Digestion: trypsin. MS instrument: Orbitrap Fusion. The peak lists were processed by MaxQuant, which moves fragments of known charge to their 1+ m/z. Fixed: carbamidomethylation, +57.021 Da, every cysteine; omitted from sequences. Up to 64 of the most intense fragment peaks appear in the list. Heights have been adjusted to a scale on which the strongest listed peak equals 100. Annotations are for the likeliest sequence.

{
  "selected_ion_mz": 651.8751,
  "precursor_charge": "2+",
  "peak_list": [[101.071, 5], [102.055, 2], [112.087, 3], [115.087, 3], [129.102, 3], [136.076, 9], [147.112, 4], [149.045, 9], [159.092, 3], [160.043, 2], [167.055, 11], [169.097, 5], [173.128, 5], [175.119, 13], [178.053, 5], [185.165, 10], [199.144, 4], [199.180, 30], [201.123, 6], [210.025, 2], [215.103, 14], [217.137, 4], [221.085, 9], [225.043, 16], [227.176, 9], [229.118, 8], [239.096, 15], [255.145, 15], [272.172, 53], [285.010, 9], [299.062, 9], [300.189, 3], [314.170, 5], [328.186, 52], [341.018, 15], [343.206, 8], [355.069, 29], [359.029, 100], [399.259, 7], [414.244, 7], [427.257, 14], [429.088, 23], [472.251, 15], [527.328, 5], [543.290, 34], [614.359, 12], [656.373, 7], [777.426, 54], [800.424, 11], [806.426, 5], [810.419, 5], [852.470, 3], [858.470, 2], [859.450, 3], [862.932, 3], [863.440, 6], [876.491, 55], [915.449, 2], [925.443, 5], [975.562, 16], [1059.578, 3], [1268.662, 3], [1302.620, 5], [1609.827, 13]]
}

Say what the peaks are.
- 112.087: Imm-R-NH3
- 136.076: Imm-Y
- 169.097: int(AP)
- 173.128: int(SL-CO)
- 175.119: y1
- 199.144: int(VV)
- 201.123: int(SL)
- 215.103: b2
- 229.118: int(DL)
- 255.145: y2-NH3
- 272.172: y2
- 300.189: a3
- 328.186: b3
- 343.206: y3
- 399.259: a4
- 414.244: y4
- 427.257: b4
- 527.328: y5
- 614.359: y6
- 777.426: y7
- 876.491: y8
- 975.562: y9

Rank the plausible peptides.
VDLVVYSLAAPR
Confidence: very high

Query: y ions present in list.
y1, y2, y3, y4, y5, y6, y7, y8 and y9.

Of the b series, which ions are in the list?
b2, b3 and b4.